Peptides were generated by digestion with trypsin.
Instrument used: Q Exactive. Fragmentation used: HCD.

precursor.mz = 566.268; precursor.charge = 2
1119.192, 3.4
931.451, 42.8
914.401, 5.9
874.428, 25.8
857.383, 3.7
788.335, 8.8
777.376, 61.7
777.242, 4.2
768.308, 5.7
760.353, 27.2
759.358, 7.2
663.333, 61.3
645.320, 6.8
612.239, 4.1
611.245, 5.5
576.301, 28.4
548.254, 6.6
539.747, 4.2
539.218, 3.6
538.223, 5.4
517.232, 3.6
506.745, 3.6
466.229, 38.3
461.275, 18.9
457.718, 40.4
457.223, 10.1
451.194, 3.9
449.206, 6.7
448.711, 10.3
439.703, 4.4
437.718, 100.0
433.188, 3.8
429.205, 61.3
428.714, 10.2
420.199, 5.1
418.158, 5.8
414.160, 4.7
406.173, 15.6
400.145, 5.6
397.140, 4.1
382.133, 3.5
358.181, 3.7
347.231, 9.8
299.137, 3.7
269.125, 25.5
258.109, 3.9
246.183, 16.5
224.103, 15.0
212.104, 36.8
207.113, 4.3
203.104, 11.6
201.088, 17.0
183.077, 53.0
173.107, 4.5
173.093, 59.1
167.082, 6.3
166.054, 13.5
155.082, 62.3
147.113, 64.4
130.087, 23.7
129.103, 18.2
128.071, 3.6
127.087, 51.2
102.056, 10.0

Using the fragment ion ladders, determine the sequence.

Neutral precursor mass: 1130.521 Da, from m/z 566.268 at charge 2+.

From a start of water plus a proton (19.018), the y ions read from the C-terminal end:
y1 147.113: +128.095 = K
y2 246.183: +99.070 = V
y3 347.231: +101.048 = T
y4 461.275: +114.044 = N
y5 576.301: +115.026 = D
y6 663.333: +87.032 = S
y7 777.376: +114.043 = N
y8 874.428: +97.052 = P
y9 931.451: +57.023 = G
Last y ion to MH+: 200.08 = possibly A + E

b series, read from the N-terminus, beginning at a proton (1.007):
b2 201.088: +200.081 = possibly A + E
b3 258.109: +57.021 = G

Reading, N- to C-terminus: [gap 200.081]GPNSDNTVK (unresolved stretches are given as masses).

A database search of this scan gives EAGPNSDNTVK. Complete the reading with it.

200.081: EA, 200.080 by calculation
The peptide's calculated mass is 1130.520 Da.

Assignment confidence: very strong
Interpreted peaks:
102.056 → a_1
127.087 → internal-GP-CO
129.103 → y_1-H2O
130.087 → y_1-NH3
147.113 → y_1
155.082 → internal-GP
173.093 → a_2
183.077 → b_2-H2O
201.088 → b_2
212.104 → internal-PN
246.183 → y_2
258.109 → b_3
269.125 → internal-GPN
299.137 → internal-PNS
347.231 → y_3
414.160 → internal-PNSD
418.158 → internal-SDNT
428.714 → y_8-H2O 2+
429.205 → y_8-NH3 2+
437.718 → y_8 2+
451.194 → b_5-H2O
457.223 → y_9-H2O 2+
457.718 → y_9-NH3 2+
461.275 → y_4
466.229 → y_9 2+
538.223 → b_6-H2O
576.301 → y_5
645.320 → y_6-H2O
663.333 → y_6
759.358 → y_7-H2O
760.353 → y_7-NH3
777.376 → y_7
874.428 → y_8
931.451 → y_9